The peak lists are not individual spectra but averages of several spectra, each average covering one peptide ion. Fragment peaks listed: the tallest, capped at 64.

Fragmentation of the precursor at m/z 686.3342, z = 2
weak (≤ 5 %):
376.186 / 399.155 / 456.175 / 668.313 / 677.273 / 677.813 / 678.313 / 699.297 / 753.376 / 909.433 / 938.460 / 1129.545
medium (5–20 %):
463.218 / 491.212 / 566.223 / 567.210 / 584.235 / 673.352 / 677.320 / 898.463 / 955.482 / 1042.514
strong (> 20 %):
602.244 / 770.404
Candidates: {"GGAGSSGQPPLSSNR": "99%"}
PTMs: none | Formula: C54H90N20O22 | Backbone bonds with an ion: 8 of 14
Fragment annotation: 376.186: y3; 399.155: b6-H2O; 456.175: b7-H2O; 463.218: y4; 584.235: b8-H2O; 602.244: b8; 673.352: y6; 677.320: precursor-H2O^2; 677.813: precursor-NH3^2; 678.313: precursor-NH3^2 isotope; 699.297: b9; 753.376: y7-NH3; 770.404: y7; 898.463: y8; 909.433: b11; 938.460: y9-NH3; 955.482: y9; 1042.514: y10; 1129.545: y11

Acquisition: The analysed material came from Zea mays. Note that fragmentation was by CID.